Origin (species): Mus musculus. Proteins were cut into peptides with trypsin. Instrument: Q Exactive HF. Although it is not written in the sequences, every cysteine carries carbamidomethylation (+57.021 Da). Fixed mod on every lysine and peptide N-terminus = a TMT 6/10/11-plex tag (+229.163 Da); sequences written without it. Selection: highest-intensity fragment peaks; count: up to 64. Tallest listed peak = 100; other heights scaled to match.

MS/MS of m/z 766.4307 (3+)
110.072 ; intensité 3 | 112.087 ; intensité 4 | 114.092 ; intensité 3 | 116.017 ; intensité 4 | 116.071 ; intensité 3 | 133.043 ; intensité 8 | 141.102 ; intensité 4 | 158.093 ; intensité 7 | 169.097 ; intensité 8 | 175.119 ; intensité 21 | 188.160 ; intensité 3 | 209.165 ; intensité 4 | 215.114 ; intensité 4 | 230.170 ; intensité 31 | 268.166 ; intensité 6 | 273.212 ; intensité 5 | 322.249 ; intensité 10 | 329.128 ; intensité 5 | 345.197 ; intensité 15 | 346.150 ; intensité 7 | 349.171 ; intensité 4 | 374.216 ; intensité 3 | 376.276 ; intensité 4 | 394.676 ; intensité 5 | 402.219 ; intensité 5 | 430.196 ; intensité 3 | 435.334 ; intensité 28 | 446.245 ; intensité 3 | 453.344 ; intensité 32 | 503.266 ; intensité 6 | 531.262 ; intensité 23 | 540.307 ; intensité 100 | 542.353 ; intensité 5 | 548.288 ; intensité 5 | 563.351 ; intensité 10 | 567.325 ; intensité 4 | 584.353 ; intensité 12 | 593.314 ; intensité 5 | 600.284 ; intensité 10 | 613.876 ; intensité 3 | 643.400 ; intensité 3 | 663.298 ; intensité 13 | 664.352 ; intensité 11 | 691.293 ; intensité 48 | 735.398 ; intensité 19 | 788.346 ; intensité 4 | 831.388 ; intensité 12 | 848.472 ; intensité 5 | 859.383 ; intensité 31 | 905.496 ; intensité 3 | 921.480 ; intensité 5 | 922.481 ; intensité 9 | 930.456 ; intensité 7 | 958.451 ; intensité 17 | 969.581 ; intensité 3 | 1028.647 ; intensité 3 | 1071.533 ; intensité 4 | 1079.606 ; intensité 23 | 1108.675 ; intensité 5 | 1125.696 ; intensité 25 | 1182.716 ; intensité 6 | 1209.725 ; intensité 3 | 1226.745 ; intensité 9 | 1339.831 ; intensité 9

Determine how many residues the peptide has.
It has 17 residues.

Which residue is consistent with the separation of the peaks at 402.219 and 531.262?
The match is glutamate (E): gap 129.043, residue mass 129.043.

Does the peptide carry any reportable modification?
Negative.

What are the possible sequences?
1. DGECPAVITPSKPLAQR 99%

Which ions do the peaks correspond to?
112.087  immonium R-NH3
133.043  immonium C(cam)
158.093  y1-NH3
175.119  y1
230.170  tag ion
268.166  internal PAV
329.128  internal CPA
345.197  b1
374.216  y3
402.219  b2
503.266  a3
531.262  b3
542.353  internal PSK
563.351  y8++
567.325  y5-NH3
584.353  y5
613.876  y9++
643.400  internal TPSK
663.298  a4
691.293  b4
788.346  b5
831.388  a6
859.383  b6
930.456  a7
958.451  b7
1028.647  y7
1071.533  b8
1108.675  y8-NH3
1125.696  y8
1209.725  y9-NH3
1226.745  y9
1339.831  y10

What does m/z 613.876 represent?
m/z: 613.876 | Ion: y9++ | Description: the last 9 residues (TPSKPLAQR), charge 2+

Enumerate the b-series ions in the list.
b1, b2, b3, b4, b5, b6, b7 and b8.